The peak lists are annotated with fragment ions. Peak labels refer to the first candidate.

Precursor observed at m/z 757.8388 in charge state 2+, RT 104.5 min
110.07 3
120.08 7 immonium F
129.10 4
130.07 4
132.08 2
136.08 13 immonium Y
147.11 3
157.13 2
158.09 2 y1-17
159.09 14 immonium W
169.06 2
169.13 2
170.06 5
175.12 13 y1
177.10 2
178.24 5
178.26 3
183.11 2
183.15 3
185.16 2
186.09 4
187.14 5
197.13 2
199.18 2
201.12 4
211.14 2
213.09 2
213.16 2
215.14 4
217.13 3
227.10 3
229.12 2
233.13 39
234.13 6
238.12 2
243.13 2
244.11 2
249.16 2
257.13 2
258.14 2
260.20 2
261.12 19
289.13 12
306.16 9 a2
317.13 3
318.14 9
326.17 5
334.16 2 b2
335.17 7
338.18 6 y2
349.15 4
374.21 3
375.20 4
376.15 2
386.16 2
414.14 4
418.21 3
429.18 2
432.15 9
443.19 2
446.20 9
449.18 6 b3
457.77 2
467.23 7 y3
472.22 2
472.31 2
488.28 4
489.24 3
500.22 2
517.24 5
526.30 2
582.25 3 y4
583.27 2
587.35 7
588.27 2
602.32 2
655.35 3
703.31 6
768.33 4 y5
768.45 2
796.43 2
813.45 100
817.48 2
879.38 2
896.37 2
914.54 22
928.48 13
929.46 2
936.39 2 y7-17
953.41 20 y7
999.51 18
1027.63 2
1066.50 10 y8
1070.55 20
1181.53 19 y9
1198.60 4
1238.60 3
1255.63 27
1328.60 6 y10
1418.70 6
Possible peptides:
* WFDIGQWDEYR | 0.99
Mods: none; Mass error: +0.3 ppm; Intensity explained: 22%; Bonds covered: 9 of 10; Precursor neutral mass: 1513.663 Da
Further peaks fit a co-eluting peptide: LDPYLPPAFLEIK [z=2] - y1 147.11, b2 229.12, y2 260.20, b3 326.17, b5 602.32, b7 796.43, y7 817.48, y8 914.54

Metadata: Organism: Moorella thermoacetica ATCC 39073. The sample: strain: ATCC 39073. Protein digestion was performed with trypsin. How were the spectra acquired? On Orbitrap Fusion Lumos, using HCD.